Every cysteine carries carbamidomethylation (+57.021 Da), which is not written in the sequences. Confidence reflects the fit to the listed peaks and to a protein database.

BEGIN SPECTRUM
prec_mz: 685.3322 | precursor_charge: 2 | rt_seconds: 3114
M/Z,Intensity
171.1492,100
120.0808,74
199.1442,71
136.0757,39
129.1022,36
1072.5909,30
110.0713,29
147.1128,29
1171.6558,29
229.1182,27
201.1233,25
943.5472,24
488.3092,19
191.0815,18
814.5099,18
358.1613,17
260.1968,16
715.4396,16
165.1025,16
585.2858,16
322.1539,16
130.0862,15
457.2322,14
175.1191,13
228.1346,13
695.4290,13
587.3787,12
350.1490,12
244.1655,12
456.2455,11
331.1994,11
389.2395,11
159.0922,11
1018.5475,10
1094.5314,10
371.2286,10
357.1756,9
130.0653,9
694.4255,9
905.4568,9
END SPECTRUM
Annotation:
ion	m/z
y1 +K	147.11
y2 +P	244.17
y3 +S	331.20
y9	1094.53
y1-18	129.10
y1-17	130.09
imm. F	120.08
Suggested sequence: FQDCFEIVSPK [likely]; QFGIDGESFELK [unlikely]
More than one peptide fits the precursor and some of the fragments.
Likely also present: VVVEEVQVVELK/2 at m/z 685.40, with b2 199.14, y2 260.20, y3 389.24, y4 488.31, y5 587.38, y6 715.44, y8 943.55, y9 1072.59, y10 1171.66

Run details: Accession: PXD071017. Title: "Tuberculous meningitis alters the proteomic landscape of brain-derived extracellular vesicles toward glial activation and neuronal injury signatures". Taxonomy: Oryctolagus cuniculus. Conditions of this sample: material: brain-derived extracellular vesicles. Digestion: trypsin. Instrument used: Orbitrap Exploris 240.